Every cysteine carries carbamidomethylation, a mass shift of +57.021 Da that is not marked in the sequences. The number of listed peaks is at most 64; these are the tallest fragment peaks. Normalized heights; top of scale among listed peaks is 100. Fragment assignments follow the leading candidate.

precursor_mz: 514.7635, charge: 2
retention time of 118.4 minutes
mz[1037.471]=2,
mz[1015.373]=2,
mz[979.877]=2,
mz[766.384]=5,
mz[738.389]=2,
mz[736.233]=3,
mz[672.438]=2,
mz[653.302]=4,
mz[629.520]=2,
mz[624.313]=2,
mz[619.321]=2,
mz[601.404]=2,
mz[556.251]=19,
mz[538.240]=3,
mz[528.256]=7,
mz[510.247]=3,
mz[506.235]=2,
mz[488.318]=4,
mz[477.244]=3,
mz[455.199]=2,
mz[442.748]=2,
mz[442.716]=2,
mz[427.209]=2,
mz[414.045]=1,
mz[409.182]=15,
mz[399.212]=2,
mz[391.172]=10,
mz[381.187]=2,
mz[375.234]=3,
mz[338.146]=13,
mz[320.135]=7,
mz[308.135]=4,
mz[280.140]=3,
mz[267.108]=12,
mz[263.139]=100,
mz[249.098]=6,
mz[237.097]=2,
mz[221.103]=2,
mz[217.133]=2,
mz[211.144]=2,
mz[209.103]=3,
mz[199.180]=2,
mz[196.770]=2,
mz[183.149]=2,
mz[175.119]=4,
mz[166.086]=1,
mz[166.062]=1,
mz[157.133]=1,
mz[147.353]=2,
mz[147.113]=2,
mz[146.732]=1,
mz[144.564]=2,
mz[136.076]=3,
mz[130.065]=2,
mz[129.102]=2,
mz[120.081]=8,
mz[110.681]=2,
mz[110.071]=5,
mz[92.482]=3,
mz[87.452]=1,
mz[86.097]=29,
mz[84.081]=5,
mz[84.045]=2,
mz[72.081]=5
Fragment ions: y1 at 166.09, y2 at 263.14, b2 at 267.11, b3 at 338.15, b4 at 409.18, b5 at 556.25, b6 at 653.30, b7 at 766.38, b2-H2O at 249.10, b3-H2O at 320.14, b4-H2O at 391.17, b5-H2O at 538.24, a4 at 381.19, a5 at 528.26, a7 at 738.39, internal PL-CO at 183.15, internal HA at 209.10, internal PL at 211.14, internal HAA at 280.14, internal HAAF at 427.21, Imm-E-H2O at 84.05, Imm-L/I at 86.10, Imm-H at 110.07, Imm-F at 120.08
Assignment: EHAAFPLPF
ID confidence: confident
Chemical formula: C51H69N11O12 | Monoisotopic mass: 1027.5127 Da | Intensity explained: 75% | Cleavages seen: 7 of 8 | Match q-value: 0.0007 | Measured neutral mass: 1027.512 Da

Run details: This one is from Dicentrarchus labrax. Proteins were cut into peptides with trypsin. The instrument was Q Exactive.